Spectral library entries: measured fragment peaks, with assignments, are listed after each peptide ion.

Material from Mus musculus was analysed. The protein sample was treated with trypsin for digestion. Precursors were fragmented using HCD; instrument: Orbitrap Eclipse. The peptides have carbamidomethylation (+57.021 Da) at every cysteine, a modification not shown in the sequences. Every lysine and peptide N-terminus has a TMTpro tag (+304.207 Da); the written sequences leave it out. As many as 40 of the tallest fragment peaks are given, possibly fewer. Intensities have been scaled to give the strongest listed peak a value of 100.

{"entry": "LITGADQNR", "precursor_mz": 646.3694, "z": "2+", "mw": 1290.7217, "mz": [158.092, 175.119, 181.601, 230.170, 272.135, 289.162, 305.215, 390.303, 399.209, 400.194, 417.220, 418.298, 515.221, 531.382, 632.430, 637.362, 637.854, 660.305, 689.450, 744.329, 760.489, 761.353, 874.437, 875.515, 987.521, 1003.578, 1059.557, 1062.565, 1113.567, 1116.582, 1117.586, 1119.586, 1130.593, 1131.592, 1133.602, 1134.603, 1135.606, 1136.610, 1160.592, 1164.607], "ab": [6, 17, 17, 8, 8, 5, 14, 16, 6, 9, 95, 40, 8, 26, 9, 6, 6, 10, 10, 5, 14, 21, 31, 35, 10, 7, 8, 13, 13, 6, 10, 14, 66, 91, 35, 58, 75, 100, 6, 6], "ion": ["y1-NH3", "y1", "", "", "y2-NH3", "y2", "intact tag", "a1", "y3-H2O", "y3-NH3", "y3", "b1", "y4-NH3", "b2", "b3", "prec-H2O++", "prec-NH3++", "y6", "b4", "y7-NH3", "b5", "y7", "y8", "b6", "", "b7", "", "", "", "", "", "", "", "", "", "", "", "", "", ""]}
Conf.: secure, 99%